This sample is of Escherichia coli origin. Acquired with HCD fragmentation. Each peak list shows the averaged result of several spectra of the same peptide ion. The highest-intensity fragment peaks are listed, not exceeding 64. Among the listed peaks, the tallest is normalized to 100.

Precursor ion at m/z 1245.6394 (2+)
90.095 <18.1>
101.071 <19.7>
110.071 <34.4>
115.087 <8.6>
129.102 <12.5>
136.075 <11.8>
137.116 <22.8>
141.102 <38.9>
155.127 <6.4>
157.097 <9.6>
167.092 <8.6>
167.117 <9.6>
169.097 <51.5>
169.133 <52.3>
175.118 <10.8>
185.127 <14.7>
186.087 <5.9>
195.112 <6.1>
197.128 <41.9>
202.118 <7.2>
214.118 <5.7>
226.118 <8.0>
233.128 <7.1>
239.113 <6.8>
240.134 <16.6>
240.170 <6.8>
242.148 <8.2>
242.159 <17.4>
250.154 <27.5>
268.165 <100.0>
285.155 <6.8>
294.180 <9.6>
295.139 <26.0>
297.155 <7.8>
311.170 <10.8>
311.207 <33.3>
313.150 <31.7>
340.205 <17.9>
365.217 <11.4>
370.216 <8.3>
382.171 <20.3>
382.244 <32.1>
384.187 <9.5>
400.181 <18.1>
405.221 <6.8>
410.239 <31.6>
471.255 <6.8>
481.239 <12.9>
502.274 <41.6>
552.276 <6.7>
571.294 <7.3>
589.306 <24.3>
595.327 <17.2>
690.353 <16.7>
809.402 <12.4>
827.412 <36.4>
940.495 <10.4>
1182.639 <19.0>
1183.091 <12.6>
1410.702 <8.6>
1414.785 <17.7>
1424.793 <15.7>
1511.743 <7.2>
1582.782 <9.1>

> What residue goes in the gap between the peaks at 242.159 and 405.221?
For a gap of 163.062, the match is tyrosine (Y), with residue mass 163.063.

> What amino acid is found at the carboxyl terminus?
Lysine, written K.

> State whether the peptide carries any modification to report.
Yes. Reportable: a heavy SILAC label on K25.

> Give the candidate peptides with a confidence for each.
APVAAPSQSVATGAVNEIHTSPYSK[+8.0142] (99%)

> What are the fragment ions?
{"101.071": "imm(Q)", "110.071": "imm(H)", "136.075": "imm(Y)", "137.116": "y(1)-18", "141.102": "a(2)", "155.127": "y(1)", "169.097": "b(2)", "169.133": "int. PV-28", "197.128": "int. PV", "214.118": "int. VN", "239.113": "int. HT", "240.134": "int. AAP", "240.170": "a(3)", "242.148": "int. VAA", "242.159": "y(2)", "250.154": "b(3)-18", "268.165": "b(3)", "285.155": "int. AVN", "295.139": "int. PSQ-18", "313.150": "int. PSQ", "382.244": "a(5)", "384.187": "int. APSQ", "400.181": "int. PSQS", "405.221": "y(3)", "410.239": "b(5)", "481.239": "int. EIHT", "502.274": "y(4)", "571.294": "y(5)-18", "589.306": "y(5)", "690.353": "y(6)", "827.412": "y(7)", "940.495": "y(8)", "1410.702": "y(13)", "1511.743": "y(14)", "1582.782": "y(15)"}

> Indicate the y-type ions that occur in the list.
y1, y2, y3, y4, y5, y6, y7, y8, y13, y14 and y15.

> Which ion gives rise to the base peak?
You are looking at b(3) at m/z 268.165, which corresponds to the first 3 residues (APV), charge 1+.